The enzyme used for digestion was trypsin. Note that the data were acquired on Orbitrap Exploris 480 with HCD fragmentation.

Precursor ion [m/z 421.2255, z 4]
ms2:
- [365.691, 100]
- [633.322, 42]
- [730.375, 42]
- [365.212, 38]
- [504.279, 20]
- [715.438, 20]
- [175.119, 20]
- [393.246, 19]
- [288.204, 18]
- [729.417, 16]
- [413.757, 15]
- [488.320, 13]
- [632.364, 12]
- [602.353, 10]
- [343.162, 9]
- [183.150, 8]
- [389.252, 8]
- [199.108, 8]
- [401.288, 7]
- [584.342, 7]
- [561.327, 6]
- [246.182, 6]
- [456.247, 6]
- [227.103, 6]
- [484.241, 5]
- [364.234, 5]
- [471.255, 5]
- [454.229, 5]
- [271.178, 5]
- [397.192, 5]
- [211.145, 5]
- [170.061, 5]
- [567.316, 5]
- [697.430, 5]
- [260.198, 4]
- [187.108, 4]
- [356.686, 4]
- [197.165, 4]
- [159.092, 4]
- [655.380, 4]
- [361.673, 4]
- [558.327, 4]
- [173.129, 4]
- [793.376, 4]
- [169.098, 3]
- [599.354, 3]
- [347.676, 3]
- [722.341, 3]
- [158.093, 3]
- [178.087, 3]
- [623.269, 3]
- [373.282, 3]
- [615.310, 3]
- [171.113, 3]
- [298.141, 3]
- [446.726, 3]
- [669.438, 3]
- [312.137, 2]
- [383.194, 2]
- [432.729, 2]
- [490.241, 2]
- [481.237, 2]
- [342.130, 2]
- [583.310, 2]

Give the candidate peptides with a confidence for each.
GLYGHGHAVSSQSIIR
Assignment confidence: very strong

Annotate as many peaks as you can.
175.119 (y1), 288.204 (y2), 401.288 (y3), 488.320 (y4), 171.113 (b2), 722.341 (b7), 361.673 (b7 2+), 793.376 (b8), 397.192 (b8 2+), 446.726 (b9 2+), 490.241 (b10 2+), 158.093 (y1-NH3), 271.178 (y2-NH3), 599.354 (y5-NH3), 481.237 (b10-H2O 2+)

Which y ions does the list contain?
y1, y2, y3 and y4.